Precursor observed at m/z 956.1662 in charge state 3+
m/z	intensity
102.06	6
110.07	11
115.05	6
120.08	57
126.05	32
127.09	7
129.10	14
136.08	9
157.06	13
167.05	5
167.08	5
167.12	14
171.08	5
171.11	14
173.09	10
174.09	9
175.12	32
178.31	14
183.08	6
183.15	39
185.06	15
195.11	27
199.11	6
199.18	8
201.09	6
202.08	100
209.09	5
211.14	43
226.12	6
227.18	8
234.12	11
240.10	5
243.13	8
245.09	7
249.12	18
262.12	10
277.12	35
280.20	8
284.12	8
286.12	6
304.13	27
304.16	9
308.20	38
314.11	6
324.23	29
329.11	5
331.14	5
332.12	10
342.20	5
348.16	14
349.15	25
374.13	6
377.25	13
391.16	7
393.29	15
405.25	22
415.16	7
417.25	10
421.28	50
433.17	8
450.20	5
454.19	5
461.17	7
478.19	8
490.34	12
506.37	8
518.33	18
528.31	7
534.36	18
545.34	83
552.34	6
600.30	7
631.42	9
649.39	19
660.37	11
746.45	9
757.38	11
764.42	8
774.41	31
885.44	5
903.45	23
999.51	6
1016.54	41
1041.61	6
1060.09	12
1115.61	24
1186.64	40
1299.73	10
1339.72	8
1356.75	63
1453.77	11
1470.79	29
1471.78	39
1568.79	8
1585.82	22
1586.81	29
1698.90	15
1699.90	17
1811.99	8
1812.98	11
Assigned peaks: no ion series assigned
Proposed peptide: not identified
Precursor neutral mass: 2865.477 Da

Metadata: This sample is of Scylla paramamosain origin. Digestion protease: trypsin. Spectra were acquired by HCD fragmentation; the instrument was Orbitrap Fusion Lumos.